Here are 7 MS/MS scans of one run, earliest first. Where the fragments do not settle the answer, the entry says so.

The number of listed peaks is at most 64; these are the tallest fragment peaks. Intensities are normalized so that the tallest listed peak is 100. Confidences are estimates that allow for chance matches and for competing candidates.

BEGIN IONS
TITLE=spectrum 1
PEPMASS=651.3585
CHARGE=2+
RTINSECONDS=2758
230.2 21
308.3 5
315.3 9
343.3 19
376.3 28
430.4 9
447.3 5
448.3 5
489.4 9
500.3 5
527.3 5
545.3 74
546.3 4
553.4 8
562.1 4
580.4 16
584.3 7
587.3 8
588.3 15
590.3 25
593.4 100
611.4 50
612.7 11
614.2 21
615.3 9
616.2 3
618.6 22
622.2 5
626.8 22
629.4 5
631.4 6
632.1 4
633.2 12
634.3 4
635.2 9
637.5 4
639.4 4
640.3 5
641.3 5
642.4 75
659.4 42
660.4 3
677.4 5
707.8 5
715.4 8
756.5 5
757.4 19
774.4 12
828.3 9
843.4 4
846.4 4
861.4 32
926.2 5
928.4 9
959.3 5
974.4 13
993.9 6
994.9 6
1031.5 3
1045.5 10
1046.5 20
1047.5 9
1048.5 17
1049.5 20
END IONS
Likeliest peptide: (tmt)-ISDS(ph)TLK(tmt) 35%; else (tmt)-LSDS(ph)TLK(tmt) 35%; else (tmt)-ISDST(ph)LK(tmt) 25%
Peak assignments under the best match: 315.3 [a1], 343.3 [b1], 376.3 [y1], 430.4 [b2], 489.4 [y2], 527.3 [b3-H2O], 545.3 [b3], 546.3 [b3 M+1], 590.3 [y3], 642.4 [p-H2O 2+], 659.4 [y4-H3PO4], 660.4 [y4-H3PO4 M+1], 715.4 [b5-H3PO4], 757.4 [y4], 774.4 [y5-H3PO4]

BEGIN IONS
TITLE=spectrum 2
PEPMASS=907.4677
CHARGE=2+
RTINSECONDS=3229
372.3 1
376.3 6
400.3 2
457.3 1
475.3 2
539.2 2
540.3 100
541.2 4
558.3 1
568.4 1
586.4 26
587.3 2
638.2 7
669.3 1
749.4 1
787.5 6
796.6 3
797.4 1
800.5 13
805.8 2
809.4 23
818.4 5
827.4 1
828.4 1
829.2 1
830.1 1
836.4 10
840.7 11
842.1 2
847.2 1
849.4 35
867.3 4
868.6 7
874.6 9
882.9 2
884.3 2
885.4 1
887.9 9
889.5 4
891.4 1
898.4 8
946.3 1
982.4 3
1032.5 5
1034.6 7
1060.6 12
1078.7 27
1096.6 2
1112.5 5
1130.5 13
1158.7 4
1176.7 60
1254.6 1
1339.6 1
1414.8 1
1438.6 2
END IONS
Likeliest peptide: (tmt)-GIGT(ph)PPNTT(ph)PIK(tmt) 95%
Protein's organism: Homo sapiens
Peak assignments: 372.3 [a2], 376.3 [y1], 400.3 [b2], 540.3 [b4-H3PO4 or y7 2+], 586.4 [y3], 587.3 [y3 M+1], 868.6 [y5], 898.4 [p-H2O 2+], 1078.7 [y8-H3PO4], 1130.5 [b9-H3PO4], 1158.7 [y8-H2O], 1176.7 [y8], 1438.6 [b11]

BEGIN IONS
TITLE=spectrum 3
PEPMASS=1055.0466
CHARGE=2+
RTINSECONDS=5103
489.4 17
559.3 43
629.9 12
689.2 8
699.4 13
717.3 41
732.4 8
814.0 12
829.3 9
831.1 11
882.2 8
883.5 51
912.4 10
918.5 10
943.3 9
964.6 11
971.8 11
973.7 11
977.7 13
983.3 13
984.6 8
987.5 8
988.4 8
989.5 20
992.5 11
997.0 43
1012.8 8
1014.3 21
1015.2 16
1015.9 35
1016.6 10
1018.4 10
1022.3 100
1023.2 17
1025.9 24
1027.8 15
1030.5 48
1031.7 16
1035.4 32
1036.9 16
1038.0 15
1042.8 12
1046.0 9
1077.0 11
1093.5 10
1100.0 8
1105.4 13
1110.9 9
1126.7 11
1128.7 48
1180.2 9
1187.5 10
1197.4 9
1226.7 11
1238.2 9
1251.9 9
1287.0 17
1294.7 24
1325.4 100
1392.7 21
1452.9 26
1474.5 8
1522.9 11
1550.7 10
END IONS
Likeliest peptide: (tmt)-DVDASPS(ph)PLSVQDLK(tmt) 99%
Protein's organism: Homo sapiens
Peak assignments: 489.4 [y2], 559.3 [b3], 699.4 [b5-H2O], 717.3 [b5], 732.4 [y4], 883.5 [b7-H3PO4], 918.5 [y6], 1046.0 [p-H2O 2+], 1093.5 [b9-H3PO4], 1128.7 [y8], 1294.7 [y10-H3PO4], 1392.7 [y10], 1452.9 [y12-H3PO4], 1550.7 [y12]

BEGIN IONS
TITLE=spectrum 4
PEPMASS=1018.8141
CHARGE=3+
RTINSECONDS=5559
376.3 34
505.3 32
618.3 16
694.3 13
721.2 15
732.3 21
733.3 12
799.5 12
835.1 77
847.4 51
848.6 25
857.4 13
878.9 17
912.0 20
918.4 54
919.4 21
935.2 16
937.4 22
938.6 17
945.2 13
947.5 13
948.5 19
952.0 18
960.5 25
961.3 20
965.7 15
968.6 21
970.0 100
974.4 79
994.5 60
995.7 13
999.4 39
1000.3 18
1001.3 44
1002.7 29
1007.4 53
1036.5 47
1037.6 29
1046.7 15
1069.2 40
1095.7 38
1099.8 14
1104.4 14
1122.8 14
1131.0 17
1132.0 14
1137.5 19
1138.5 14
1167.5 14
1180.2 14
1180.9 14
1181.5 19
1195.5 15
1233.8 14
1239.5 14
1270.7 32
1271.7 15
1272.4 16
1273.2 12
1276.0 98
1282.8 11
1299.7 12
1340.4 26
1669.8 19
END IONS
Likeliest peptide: (tmt)-YAWASEVTTEDDASSLT(ph)ADNLEK(tmt) 55%; else (tmt)-YAWASEVTTEDDASS(ph)LTADNLEK(tmt) 40%
The peaks do not settle the modification site.
Protein's organism: Homo sapiens
Peak assignments under the best match: 376.3 [y1], 505.3 [y2], 618.3 [y3], 732.3 [y4], 733.3 [y4 M+1], 799.5 [b12 2+], 835.1 [b13 2+], 847.4 [y5], 848.6 [y5 M+1], 918.4 [y6], 937.4 [b6], 1036.5 [b7], 1037.6 [b7 M+1], 1069.2 [b17 2+], 1095.7 [b18-H2O 2+], 1104.4 [b18 2+], 1137.5 [b8], 1138.5 [b8 M+1], 1167.5 [y19 2+], 1195.5 [y8-NH3], 1276.0 [b21 2+], 1282.8 [y22-H3PO4 2+], 1299.7 [y9], 1340.4 [b22 2+]

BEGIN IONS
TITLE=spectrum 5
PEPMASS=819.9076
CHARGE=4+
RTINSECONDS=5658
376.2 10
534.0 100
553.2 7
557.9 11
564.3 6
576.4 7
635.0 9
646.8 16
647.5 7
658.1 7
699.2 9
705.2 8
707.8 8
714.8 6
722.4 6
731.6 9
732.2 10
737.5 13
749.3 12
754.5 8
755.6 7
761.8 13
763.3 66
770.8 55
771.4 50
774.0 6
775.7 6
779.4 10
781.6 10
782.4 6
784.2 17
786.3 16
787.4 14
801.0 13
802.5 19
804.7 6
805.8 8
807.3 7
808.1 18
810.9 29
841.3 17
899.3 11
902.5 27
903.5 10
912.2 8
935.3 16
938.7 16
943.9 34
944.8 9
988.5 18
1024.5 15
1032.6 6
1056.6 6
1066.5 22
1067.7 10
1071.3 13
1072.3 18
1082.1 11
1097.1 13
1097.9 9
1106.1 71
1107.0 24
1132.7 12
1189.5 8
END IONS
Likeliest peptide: (tmt)-GLLASDLNTDGDM(ox)RVT(ph)PEPGAGPTQGLLR 90%
Protein's organism: Homo sapiens
Peak assignments: 534.0 [y11 2+], 646.8 [y13 2+], 737.5 [y14 2+], 784.2 [y7], 786.3 [b6], 841.3 [y8], 899.3 [b7], 902.5 [b15 2+], 938.7 [y17 2+], 943.9 [b16-H3PO4 2+], 1024.5 [y19 2+], 1066.5 [y11], 1067.7 [y11 M+1], 1082.1 [y20 2+], 1097.1 [b18-H2O 2+], 1106.1 [b18 2+], 1132.7 [y21 2+], 1189.5 [y22 2+]

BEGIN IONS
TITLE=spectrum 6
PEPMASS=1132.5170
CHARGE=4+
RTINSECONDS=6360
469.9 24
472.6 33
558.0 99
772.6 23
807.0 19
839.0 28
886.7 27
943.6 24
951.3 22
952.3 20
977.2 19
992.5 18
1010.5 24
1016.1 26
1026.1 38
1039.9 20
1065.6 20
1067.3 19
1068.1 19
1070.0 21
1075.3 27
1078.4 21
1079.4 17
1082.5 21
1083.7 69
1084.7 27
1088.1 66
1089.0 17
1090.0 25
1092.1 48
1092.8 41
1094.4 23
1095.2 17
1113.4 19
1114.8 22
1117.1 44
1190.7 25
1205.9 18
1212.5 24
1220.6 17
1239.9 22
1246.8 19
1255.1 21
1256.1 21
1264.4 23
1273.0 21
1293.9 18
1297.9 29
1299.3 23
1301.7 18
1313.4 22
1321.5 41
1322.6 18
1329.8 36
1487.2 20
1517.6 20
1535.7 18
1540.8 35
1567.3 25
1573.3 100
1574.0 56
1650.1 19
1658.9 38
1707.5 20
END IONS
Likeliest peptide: (tmt)-NRPLLDFVSM(ox)EELNDMDDYDS(ph)EDDNDWRPTVVK(tmt) 85%; else something else 15%
Protein's organism: Homo sapiens
Peak assignments: 469.9 [b6 2+], 558.0 [y7 2+], 772.6 [y5], 839.0 [b12 2+], 951.3 [y21 3+], 1114.8 [y7], 1190.7 [b18 2+], 1255.1 [y18 2+], 1329.8 [b20 2+], 1650.1 [b25 2+], 1707.5 [b26 2+]

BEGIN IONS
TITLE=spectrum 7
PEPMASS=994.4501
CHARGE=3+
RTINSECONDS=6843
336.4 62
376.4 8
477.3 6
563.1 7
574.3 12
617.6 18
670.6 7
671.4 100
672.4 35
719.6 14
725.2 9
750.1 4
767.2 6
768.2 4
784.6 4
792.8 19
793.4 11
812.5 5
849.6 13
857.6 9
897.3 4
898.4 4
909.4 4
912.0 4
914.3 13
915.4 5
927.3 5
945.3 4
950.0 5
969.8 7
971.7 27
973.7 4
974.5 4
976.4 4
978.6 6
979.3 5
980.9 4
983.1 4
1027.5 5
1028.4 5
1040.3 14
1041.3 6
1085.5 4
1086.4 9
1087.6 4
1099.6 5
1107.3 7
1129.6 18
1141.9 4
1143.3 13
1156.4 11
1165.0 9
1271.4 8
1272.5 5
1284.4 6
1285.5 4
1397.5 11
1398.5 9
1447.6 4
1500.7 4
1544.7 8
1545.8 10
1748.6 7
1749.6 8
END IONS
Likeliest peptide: (ac)-ASTGS(ph)QASDIDEIFGFFNDGEPPTK(tmt) 40%; else (ac)-AS(ph)TGSQASDIDEIFGFFNDGEPPTK(tmt) 40%; else (ac)-AST(ph)GSQASDIDEIFGFFNDGEPPTK(tmt) 20%
The peaks do not settle the modification site.
Protein's organism: Homo sapiens
Peak assignments under the best match: 336.4 [y4 2+], 376.4 [y1], 477.3 [y2], 574.3 [y3], 617.6 [y9 2+], 671.4 [y4], 672.4 [y4 M+1], 719.6 [y11 2+], 725.2 [b7], 792.8 [y12 2+ or b15-H2O 2+], 849.6 [y13 2+], 857.6 [y6], 914.3 [y14 2+], 927.3 [b9], 971.7 [y15 2+], 1040.3 [b10], 1041.3 [b10 M+1], 1085.5 [y17 2+], 1086.4 [y8], 1087.6 [y8 M+1], 1156.4 [b21 2+], 1165.0 [y19 2+], 1284.4 [b12], 1285.5 [b12 M+1], 1397.5 [b13], 1398.5 [b13 M+1], 1544.7 [b14], 1748.6 [b16], 1749.6 [b16 M+1]

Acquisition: The sample was obtained from Homo sapiens. Conditions of this sample: strain: HEK293T; material: cells; extract: phosphopeptide enrichment (Fe-NTA); fraction: 5. Protein cleavage by trypsin. MS instrument: Orbitrap Fusion Lumos | fragmentation: CID. MS2 resolution: low (0.5 m/z tolerance).